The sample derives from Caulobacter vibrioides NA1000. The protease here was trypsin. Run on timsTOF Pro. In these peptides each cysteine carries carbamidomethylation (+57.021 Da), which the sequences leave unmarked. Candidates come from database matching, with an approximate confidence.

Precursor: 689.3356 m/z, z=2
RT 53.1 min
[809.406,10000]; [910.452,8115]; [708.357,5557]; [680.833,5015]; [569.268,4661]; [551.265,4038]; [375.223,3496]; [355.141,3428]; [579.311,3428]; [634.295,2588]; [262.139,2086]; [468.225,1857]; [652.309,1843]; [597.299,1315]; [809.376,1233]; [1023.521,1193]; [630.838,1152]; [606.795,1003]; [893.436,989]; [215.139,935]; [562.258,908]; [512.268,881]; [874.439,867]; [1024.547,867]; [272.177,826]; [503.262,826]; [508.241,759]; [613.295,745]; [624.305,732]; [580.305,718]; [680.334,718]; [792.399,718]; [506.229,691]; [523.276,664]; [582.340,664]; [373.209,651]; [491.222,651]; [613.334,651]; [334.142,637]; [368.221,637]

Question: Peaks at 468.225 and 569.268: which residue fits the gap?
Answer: A gap of 101.043 fits threonine (T), residue mass 101.048.

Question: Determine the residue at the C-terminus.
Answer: It is lysine (K).

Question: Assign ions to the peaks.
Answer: 262.139 [y2], 375.223 [y3], 579.311 [y5], 708.357 [y6], 809.406 [y7], 910.452 [y8], 1023.521 [y9], 512.268 [y9++], 355.141 [b3], 468.225 [b4], 569.268 [b5], 893.436 [y8-NH3], 503.262 [y9-H2O++], 551.265 [b5-H2O], 652.309 [b6-H2O], 680.334 [parent-H2O++], 680.833 [parent-NH3++], 215.139 [internal LT], 334.142 [internal EGF]

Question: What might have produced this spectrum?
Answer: (-17.03)-QGWLTTEGFLDK
Reliability: 99%

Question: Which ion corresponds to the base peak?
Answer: For m/z 809.406, the assignment is y7: the last 7 residues (TEGFLDK), charge 1+.